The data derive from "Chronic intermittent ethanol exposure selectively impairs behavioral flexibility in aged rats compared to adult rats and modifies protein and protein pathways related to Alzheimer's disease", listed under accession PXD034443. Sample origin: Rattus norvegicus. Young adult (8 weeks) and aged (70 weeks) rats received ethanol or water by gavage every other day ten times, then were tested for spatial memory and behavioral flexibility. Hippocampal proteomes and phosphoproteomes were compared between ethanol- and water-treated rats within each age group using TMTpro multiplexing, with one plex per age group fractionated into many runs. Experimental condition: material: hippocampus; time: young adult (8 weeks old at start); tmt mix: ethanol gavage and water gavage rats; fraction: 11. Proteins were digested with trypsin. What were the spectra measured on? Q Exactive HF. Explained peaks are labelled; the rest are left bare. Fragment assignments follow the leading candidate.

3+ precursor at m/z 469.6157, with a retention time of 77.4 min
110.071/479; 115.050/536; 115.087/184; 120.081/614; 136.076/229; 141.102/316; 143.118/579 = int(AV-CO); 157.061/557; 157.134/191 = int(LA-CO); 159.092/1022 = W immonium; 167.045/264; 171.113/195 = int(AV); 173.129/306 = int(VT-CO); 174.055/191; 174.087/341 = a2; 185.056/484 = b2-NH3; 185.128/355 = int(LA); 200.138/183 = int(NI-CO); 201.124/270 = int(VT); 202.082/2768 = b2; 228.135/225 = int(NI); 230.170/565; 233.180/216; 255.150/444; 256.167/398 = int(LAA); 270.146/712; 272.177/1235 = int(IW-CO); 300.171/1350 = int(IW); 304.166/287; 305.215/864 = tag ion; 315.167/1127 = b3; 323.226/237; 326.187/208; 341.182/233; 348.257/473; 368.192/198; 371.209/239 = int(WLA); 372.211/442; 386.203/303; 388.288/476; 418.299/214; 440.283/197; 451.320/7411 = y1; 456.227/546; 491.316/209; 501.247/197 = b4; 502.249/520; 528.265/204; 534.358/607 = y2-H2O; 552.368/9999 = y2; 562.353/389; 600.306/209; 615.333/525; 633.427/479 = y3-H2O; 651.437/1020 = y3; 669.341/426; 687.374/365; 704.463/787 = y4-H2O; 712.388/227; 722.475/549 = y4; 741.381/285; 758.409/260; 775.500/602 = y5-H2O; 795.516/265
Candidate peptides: {"SNIWLAAVTK[+304.2071]": "99%"}
Formula: C59[13C]7H108N14[15N]2O17; Theoretical neutral mass: 1405.8254 Da; Error: -0.1 ppm; Intensity explained: 72%; Bond coverage: 7 of 9; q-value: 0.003; From protein: AP-2 complex subunit mu (Ap2m1, P84092); Residues: 61-70; Organism: Rattus norvegicus; Residues whose order the peaks leave open: S1-N2, L5-A6